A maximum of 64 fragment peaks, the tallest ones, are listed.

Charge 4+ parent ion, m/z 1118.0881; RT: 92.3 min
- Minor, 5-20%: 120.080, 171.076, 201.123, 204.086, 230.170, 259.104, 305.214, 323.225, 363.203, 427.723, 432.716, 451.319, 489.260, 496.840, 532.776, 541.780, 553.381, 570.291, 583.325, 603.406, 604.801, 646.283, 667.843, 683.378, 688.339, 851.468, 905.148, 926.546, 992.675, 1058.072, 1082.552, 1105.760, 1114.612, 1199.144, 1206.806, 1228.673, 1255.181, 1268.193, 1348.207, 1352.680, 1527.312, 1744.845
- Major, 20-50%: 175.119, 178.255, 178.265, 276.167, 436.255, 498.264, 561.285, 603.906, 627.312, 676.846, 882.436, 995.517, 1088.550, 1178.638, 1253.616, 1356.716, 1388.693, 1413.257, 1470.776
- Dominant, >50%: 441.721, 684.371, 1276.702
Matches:
#1 (tmtpro)-MFM(ox)SELSGNVIDIC(cam)PVGALTSK(tmtpro)PYAFTARPWETR - 90%
Calculated monoisotopic mass: 4468.2879 Da
Matched intensity: 42%
Taxon: Mus musculus
Peak annotations:
120.080 → F immonium
175.119 → y1
259.104 → internal-SGN
276.167 → y2
305.214 → cleaved tag
436.255 → b1
583.325 → b2
688.339 → y5
851.468 → y20(3+)
882.436 → b5-CH4SO
995.517 → b6-CH4SO
1058.072 → y15(2+)
1082.552 → b7-CH4SO
1114.612 → y16(2+)
1178.638 → y18(2+)
1253.616 → b9-CH4SO
1268.193 → y20-NH3(2+)
1276.702 → y20(2+)
1348.207 → y21-NH3(2+)
1352.680 → b10-CH4SO
1356.716 → y21(2+)
1413.257 → y22(2+)
1470.776 → y23(2+)
1527.312 → y24(2+)

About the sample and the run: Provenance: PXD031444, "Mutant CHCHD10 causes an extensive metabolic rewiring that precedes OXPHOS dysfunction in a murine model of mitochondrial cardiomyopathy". Biological source: Mus musculus. Experimental condition: material: heart. Digest: trypsin. MS2 spectra: HCD, acquired on Orbitrap Fusion Lumos.